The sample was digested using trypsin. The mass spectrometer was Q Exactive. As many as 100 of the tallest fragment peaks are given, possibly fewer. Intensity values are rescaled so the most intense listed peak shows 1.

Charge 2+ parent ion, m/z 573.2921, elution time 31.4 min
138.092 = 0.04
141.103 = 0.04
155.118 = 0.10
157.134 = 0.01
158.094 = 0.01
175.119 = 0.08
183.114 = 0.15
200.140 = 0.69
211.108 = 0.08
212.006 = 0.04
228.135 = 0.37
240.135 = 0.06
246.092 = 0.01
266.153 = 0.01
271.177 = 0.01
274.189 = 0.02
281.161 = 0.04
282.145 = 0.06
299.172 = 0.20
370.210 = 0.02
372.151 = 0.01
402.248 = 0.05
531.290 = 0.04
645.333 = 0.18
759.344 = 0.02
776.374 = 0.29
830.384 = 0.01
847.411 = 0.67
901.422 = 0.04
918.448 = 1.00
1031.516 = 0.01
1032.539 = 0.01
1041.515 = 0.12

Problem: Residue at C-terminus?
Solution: Arginine [R].

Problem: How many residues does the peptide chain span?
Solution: 10 amino acid residues.

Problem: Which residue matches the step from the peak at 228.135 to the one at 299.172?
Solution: The step is 71.037; alanine (A) has residue mass 71.037 and matches it.

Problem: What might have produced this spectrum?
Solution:
1. NLAAMNEQVR	confident

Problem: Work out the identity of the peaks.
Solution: y1-NH3 158.094, y1 175.119, a2 200.140, b2-NH3 211.108, b2 228.135, int. MN 246.092, a3 271.177, y2 274.189, b3-H2O 281.161, b3-NH3 282.145, b3 299.172, b4 370.210, int. NEQ 372.151, y3 402.248, y4 531.290, y5 645.333, y6-NH3 759.344, y6 776.374, y7-NH3 830.384, y7 847.411, y8-NH3 901.422, y8 918.448